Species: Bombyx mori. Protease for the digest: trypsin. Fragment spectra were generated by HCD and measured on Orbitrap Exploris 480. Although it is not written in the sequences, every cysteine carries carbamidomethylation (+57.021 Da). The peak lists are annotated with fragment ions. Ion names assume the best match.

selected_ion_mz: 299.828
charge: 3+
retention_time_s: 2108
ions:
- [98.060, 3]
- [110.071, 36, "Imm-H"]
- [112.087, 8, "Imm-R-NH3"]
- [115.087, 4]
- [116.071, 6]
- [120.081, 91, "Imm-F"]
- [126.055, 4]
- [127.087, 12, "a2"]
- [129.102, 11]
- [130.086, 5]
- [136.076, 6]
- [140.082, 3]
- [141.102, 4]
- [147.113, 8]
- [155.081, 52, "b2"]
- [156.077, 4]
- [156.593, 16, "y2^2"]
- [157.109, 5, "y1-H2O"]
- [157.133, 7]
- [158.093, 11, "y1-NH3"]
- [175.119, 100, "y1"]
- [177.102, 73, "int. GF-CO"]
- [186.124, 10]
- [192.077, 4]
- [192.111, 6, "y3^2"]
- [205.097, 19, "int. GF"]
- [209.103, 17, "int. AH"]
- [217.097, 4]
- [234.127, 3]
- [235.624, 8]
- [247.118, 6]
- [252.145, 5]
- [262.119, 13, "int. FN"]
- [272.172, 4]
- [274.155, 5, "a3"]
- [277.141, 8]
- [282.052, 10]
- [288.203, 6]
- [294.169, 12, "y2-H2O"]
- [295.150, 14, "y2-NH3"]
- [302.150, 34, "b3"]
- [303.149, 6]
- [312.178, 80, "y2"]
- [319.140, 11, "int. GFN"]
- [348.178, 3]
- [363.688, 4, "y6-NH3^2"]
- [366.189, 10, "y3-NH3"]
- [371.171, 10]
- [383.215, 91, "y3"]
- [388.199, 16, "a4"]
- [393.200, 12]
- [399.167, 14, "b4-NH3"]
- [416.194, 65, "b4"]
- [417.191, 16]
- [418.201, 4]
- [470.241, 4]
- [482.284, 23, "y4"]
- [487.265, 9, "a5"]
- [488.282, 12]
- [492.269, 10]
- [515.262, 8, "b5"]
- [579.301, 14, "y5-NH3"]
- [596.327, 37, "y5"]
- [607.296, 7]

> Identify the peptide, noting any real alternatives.
1) PGFNVAHR: 99%

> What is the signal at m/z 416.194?
The annotation at m/z 416.194 is b4, which stands for the first 4 residues (PGFN), charge 1+.

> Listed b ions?
b2, b3, b4 and b5.

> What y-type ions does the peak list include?
y1, y2, y3, y4 and y5.